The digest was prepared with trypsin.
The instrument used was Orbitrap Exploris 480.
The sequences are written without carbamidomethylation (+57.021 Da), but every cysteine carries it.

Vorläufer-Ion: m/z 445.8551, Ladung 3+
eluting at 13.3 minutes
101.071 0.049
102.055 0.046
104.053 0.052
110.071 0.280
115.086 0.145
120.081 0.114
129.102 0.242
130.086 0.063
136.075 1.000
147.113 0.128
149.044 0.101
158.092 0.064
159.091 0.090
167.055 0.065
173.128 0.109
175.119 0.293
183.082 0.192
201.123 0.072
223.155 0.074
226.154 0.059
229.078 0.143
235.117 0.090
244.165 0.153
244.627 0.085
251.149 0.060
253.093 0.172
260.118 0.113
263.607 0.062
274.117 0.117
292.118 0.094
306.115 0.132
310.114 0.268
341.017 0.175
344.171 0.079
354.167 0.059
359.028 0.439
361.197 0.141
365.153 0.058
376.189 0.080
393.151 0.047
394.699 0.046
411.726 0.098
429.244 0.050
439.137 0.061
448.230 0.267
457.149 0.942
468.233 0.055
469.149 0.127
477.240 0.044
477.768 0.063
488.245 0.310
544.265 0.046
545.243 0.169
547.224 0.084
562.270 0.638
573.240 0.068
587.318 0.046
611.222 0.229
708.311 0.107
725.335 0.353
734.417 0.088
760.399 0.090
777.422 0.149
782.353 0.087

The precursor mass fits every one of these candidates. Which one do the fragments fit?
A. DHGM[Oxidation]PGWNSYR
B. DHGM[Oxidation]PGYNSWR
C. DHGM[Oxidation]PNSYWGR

B. Tally of matched b and y ions: 9 for A, 12 for B and 6 for C.

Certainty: near certain
Annotation:
ion	m/z
y1	175.119
y2	361.197
y3	448.230
y4	562.270
y5	725.335
y6	782.353
b2	253.093
b3	310.114
b4	457.149
b4 2+	229.078
b6	611.222
b6 2+	306.115
y1-NH3	158.092
y2-NH3	344.171
y4-H2O	544.265
y4-NH3	545.243
y5-NH3	708.311
y5-H2O 2+	354.167
b4-CH4SO	393.151
b4-H2O	439.137
b6-CH4SO	547.224
internal-SW	274.117
imm M	104.053
imm H	110.071
imm Y	136.075
imm W	159.091